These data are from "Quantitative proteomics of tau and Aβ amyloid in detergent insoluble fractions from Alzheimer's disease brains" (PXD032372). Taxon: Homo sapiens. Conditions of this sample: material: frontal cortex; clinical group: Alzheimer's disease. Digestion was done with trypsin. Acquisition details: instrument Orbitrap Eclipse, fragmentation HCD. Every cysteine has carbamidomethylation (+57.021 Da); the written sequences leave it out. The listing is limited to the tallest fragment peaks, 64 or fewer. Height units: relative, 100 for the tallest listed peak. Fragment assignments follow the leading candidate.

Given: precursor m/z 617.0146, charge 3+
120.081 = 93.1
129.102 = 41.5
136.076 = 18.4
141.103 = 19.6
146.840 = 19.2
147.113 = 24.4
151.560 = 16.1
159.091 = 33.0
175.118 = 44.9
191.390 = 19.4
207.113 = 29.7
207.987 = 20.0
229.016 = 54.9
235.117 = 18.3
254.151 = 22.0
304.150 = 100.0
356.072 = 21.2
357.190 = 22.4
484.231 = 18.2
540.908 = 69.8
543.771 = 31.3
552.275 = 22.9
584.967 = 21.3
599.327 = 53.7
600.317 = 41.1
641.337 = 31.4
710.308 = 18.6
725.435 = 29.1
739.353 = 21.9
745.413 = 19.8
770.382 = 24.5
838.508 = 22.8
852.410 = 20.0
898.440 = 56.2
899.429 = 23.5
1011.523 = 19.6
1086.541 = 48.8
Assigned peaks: 147.113 is y1; 725.435 is y6; 838.508 is y7; 207.113 is b3++; 641.337 is b5; 770.382 is b6; 898.440 is b7; 1011.523 is b8; 129.102 is y1-H2O
First choice: RQQLDEQILLLQHSK 0.99
Elemental formula: C80H137N25O25
Calculated monoisotopic mass: 1848.0217 Da
Matched intensity: 23%
Bonds covered: 7 of 14
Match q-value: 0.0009
Protein match: PALM2-AKAP2 fusion protein (PALM2AKAP2, Q9Y2D5)
Position in protein: 28-42
Taxon: Homo sapiens
Neutral mass: 1848.022 Da